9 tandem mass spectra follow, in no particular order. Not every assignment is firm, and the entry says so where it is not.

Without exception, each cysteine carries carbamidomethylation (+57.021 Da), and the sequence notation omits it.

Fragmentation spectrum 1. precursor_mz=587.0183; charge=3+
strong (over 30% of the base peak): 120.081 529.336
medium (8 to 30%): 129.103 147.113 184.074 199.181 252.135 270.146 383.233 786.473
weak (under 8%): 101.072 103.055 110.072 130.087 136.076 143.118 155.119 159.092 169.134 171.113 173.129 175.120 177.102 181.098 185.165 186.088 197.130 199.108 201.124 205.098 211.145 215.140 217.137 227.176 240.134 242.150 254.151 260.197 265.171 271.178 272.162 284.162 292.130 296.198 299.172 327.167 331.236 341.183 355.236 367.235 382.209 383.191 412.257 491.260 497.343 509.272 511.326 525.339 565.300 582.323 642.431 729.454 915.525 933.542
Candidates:
1. LLQGITSLFGSLPTALK (99%)
Precursor neutral mass: 1758.033 Da
Peak assignments:
y_1	147.113
y_2	260.197
y_3	331.236
y_5	529.336
y_5++	265.171
y_7	729.454
y_8	786.473
y_9	933.542
b_2	227.176
b_3	355.236
b_4	412.257
b_5	525.339
y_1-H2O	129.103
y_1-NH3	130.087
y_5-H2O	511.326
y_9-H2O	915.525
a_2	199.181
a_5	497.343
GI-CO internal	143.118
GI internal	171.113
SL-CO internal	173.129
FG-CO internal	177.102
PT-H2O internal	181.098
QG internal	186.088
IT-H2O internal	197.130
PT internal	199.108
SL internal	201.124
FG internal	205.098
LP internal	211.145
IT internal	215.140
LQ internal	242.150
PTA-H2O internal	252.135
GIT-H2O internal	254.151
PTA internal	270.146
GIT internal	272.162
FGS internal	292.130
LQG internal	299.172
LPTA internal	383.233
imm Q	101.072
imm F	120.081

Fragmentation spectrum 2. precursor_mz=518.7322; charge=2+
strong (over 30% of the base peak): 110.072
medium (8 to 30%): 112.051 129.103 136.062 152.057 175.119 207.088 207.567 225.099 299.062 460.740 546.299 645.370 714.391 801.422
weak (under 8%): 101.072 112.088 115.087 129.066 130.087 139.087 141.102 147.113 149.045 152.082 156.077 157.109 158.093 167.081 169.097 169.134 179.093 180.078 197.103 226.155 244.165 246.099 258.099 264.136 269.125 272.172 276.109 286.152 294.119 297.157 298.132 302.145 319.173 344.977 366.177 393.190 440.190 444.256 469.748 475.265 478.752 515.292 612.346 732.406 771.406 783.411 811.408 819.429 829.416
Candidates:
1. HSS[Phospho]VAGVGSR (98%)
Precursor neutral mass: 1035.450 Da
Peak assignments:
y_1	175.119
y_3	319.173
y_5	475.265
y_6	546.299
y_7	645.370
b_2	225.099
y_1-H2O	157.109
y_1-NH3	158.093
y_3-NH3	302.145
y_8-H3PO4	714.391
y_9-H3PO4	801.422
b_2-H2O	207.088
b_3-H3PO4	294.119
b_4-H3PO4	393.190
a_2	197.103
precursor-H3PO4++	469.748
AG-CO internal	101.072
AG internal	129.066
imm H	110.072
imm R-NH3	112.088

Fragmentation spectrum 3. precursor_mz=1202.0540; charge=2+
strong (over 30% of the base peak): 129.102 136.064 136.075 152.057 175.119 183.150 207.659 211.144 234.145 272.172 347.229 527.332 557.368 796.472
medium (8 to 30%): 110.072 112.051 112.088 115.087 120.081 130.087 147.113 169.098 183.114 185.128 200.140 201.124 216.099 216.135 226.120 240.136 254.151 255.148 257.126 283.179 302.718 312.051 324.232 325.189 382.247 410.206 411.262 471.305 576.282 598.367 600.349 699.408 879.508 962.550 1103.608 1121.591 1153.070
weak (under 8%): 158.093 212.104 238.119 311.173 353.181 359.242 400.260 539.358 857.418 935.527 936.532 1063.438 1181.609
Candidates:
1. QAGLGTTAS[Phospho]NTSGVTT[Phospho]PTAPAAIR (15%)
2. QAGLGTT[Phospho]ASNTSGVTT[Phospho]PTAPAAIR (15%)
3. QAGLGTTASNTS[Phospho]GVTT[Phospho]PTAPAAIR (15%)
4. QAGLGTTASNTSGVT[Phospho]T[Phospho]PTAPAAIR (15%)
Precursor neutral mass: 2402.093 Da
Peak assignments, assuming the first:
y_1	175.119
y_3	359.242
y_5	527.332
y_6	598.367
y_7	699.408
y_8	796.472
b_3	257.126
y_1-NH3	158.093
y_9-H3PO4	879.508
b_4-NH3	353.181
b_5-NH3	410.206
precursor-H3PO4++	1153.070
APA internal	240.136
APAA internal	311.173
imm R-NH3	112.088

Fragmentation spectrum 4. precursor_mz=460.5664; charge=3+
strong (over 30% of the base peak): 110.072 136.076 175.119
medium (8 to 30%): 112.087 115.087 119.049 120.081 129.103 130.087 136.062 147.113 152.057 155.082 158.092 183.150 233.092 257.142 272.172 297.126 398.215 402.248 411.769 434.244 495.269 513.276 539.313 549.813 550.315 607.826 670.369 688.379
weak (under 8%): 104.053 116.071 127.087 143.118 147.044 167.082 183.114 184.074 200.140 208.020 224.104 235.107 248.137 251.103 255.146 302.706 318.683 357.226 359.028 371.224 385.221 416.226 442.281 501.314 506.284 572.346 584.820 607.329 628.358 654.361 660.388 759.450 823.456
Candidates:
1. ISRPFS[Phospho]VPGSPR (55%)
2. ISRPFSVPGS[Phospho]PR (40%)
Precursor neutral mass: 1378.677 Da
Peak assignments, assuming the first:
y_1	175.119
y_2	272.172
y_4	416.226
y_5	513.276
y_5++	257.142
b_3	357.226
y_1-NH3	158.092
y_2-NH3	255.146
y_4-H2O	398.215
y_5-H2O	495.269
y_5-H2O++	248.137
y_11-H3PO4++	584.820
b_2-H2O	183.114
b_6-H3PO4	670.369
b_7-H3PO4++	385.221
imm R-NH3	112.087
imm F	120.081

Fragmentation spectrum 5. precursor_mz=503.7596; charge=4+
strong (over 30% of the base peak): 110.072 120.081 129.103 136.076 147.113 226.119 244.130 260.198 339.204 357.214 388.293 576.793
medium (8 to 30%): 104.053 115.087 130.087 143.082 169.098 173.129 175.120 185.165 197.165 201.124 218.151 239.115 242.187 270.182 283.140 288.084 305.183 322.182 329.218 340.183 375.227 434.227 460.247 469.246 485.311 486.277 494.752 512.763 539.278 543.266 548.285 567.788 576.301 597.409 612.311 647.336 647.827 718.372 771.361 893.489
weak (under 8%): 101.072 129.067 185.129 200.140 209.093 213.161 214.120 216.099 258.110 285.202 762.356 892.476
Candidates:
1. HTSRPSLASSAGAAAAAAESAK (99%)
Precursor neutral mass: 2011.009 Da
Peak assignments:
y_1	147.113
y_2	218.151
y_3	305.183
y_4	434.227
y_6	576.301
y_7	647.336
y_8	718.372
y_12++	494.752
b_2	239.115
b_9++	469.246
b_10++	512.763
b_11++	548.285
b_12++	576.793
b_13++	612.311
b_14++	647.827
y_1-H2O	129.103
y_1-NH3	130.087
y_2-H2O	200.140
y_2-NH3	201.124
y_5-H2O++	244.130
b_9-H2O++	460.247
b_11-H2O++	539.278
b_12-H2O++	567.788
AAA internal	214.120
SAG internal	216.099
imm H	110.072

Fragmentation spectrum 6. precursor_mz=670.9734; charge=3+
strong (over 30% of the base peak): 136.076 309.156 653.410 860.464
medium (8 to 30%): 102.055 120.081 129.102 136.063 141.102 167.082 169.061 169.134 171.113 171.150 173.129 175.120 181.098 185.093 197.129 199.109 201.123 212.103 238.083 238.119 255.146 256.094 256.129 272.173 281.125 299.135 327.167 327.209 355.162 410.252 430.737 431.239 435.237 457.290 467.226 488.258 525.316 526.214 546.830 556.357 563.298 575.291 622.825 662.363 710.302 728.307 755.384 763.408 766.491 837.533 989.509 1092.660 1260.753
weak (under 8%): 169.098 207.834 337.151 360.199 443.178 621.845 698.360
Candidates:
1. TTT[Phospho]PSEEPVEPTVQYPR (35%)
2. TT[Phospho]TPSEEPVEPTVQYPR (25%)
3. TTTPS[Phospho]EEPVEPTVQYPR (20%)
4. T[Phospho]TTPSEEPVEPTVQYPR (10%)
Precursor neutral mass: 2009.898 Da
Peak assignments, assuming the first:
y_1	175.120
y_2	272.173
y_3	435.237
y_4	563.298
y_5	662.363
y_6	763.408
y_7	860.464
y_7++	430.737
y_8	989.509
y_2-NH3	255.146
b_2-H2O	185.093
b_7-H3PO4	728.307
PSEE internal	443.178
imm E	102.055
imm Y	136.076

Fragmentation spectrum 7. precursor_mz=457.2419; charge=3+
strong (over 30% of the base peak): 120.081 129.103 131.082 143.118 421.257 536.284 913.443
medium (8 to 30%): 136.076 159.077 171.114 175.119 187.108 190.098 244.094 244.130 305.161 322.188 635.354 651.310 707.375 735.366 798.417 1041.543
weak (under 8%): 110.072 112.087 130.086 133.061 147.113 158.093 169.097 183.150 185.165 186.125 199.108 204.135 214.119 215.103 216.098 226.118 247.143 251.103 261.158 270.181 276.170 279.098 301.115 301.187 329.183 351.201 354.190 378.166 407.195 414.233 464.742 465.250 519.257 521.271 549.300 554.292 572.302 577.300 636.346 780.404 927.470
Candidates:
1. SAGIKDYVDVFR (99%)
Precursor neutral mass: 1368.704 Da
Peak assignments:
y_1	175.119
y_2	322.188
y_3	421.257
y_4	536.284
y_5	635.354
y_6	798.417
y_7	913.443
y_8	1041.543
y_8++	521.271
b_2	159.077
b_3	216.098
b_4	329.183
b_6	572.302
b_7	735.366
y_1-NH3	158.093
y_2-NH3	305.161
y_4-NH3	519.257
y_6-H2O	780.404
b_6-H2O	554.292
a_2	131.082
a_4	301.187
a_7	707.375
GI-CO internal	143.118
GI internal	171.114
VD-CO internal	187.108
VD internal	215.103
KD internal	244.130
VF internal	247.143
DY-CO internal	251.103
DY internal	279.098
DYV internal	378.166
KDY internal	407.195
GIKD internal	414.233
imm R-NH3	112.087
imm F	120.081
imm Y	136.076

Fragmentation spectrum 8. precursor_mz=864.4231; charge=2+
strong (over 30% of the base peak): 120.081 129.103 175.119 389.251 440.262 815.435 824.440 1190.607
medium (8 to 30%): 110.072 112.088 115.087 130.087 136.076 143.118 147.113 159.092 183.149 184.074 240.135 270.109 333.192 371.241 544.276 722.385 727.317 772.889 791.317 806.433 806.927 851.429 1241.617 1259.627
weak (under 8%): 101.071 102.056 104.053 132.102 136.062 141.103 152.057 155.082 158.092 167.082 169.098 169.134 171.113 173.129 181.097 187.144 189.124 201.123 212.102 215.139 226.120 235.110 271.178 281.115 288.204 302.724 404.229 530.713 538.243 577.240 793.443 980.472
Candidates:
1. LTRS[Phospho]PLEEFADTLR (99%)
Precursor neutral mass: 1726.832 Da
Peak assignments:
y_1	175.119
y_2	288.204
y_3	389.251
y_6	722.385
y_7	851.429
y_8	980.472
y_10	1190.607
b_2	215.139
b_3	371.241
b_4	538.243
y_1-NH3	158.092
y_2-NH3	271.178
y_11-H3PO4	1259.627
b_4-H3PO4	440.262
b_11-H3PO4	1241.617
a_2	187.144
precursor-H3PO4++	815.435
imm E	102.056
imm R-NH3	112.088
imm F	120.081

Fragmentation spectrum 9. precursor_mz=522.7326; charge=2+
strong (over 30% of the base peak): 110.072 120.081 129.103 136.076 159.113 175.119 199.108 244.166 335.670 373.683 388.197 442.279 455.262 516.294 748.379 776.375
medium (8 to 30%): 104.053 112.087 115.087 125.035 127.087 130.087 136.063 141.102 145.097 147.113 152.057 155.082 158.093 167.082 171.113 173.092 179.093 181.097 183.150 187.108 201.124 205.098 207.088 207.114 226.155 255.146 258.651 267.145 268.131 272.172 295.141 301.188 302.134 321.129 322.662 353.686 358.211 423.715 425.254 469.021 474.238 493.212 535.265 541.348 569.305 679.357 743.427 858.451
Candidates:
1. TPS[Phospho]YPFPR (80%)
2. T[Phospho]PSYPFPR (15%)
Precursor neutral mass: 1043.451 Da
Peak assignments, assuming the first:
y_1	175.119
y_2	272.172
y_4	516.294
y_4++	258.651
y_5	679.357
b_2	199.108
y_1-NH3	158.093
y_2-NH3	255.146
y_6-H3PO4	748.379
b_2-H2O	181.097
b_3-H3PO4	268.131
a_2	171.113
imm R-NH3	112.087
imm F	120.081
imm Y	136.076

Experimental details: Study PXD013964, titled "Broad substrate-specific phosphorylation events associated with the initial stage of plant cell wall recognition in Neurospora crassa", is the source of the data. Species: Neurospora crassa. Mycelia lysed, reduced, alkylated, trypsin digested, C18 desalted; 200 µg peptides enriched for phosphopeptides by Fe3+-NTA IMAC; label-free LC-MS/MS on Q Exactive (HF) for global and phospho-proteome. Enzyme: trypsin.